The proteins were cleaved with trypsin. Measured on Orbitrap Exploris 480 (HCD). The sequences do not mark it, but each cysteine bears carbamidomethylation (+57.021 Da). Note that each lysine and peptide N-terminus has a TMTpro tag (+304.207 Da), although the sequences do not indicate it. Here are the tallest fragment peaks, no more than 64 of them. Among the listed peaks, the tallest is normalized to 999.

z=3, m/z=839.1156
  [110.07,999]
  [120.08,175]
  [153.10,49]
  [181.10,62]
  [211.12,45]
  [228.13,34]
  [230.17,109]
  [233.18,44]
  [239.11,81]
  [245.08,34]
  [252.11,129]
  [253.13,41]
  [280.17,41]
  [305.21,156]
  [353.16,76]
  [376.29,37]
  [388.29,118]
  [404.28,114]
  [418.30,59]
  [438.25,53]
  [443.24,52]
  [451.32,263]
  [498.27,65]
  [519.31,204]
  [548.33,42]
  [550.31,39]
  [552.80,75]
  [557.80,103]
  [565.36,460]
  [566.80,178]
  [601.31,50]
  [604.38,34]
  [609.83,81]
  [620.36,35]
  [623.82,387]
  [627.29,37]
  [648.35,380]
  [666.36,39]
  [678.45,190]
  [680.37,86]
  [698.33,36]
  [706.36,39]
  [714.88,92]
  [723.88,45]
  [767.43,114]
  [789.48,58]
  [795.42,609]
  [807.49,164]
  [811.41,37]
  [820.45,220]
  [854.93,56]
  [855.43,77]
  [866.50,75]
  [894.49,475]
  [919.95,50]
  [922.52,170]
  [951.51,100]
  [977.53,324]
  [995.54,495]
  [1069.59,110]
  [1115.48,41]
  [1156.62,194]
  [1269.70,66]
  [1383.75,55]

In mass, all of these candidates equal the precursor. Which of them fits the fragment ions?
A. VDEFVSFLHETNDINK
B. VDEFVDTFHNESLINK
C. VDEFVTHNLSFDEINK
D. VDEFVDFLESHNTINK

C (VDEFVTHNLSFDEINK). Totals of matched b and y ions: 9 for A, 9 for B, 20 for C and 10 for D.

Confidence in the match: 0.99
Interpreted peaks: 110.07 Imm-H; 120.08 Imm-F; 211.12 TH-CO internal; 228.13 NL internal; 239.11 TH internal; 245.08 DE internal; 252.11 HN internal; 305.21 cleaved tag; 353.16 THN internal; 376.29 a1; 404.28 b1; 451.32 y1; 519.31 b2; 548.33 y2-NH3; 557.80 b7-H2O++; 565.36 y2; 566.80 b7++; 620.36 a3; 623.82 b8++; 648.35 b3; 678.45 y3; 680.37 b9++; 714.88 b10-H2O++; 723.88 b10++; 767.43 a4; 789.48 y4-H2O; 795.42 b4; 807.49 y4; 854.93 b12++; 855.43 b12++ iso1; 866.50 a5; 894.49 b5; 922.52 y5; 977.53 b6-H2O; 995.54 b6; 1069.59 y6; 1156.62 y7; 1269.70 y8; 1383.75 y9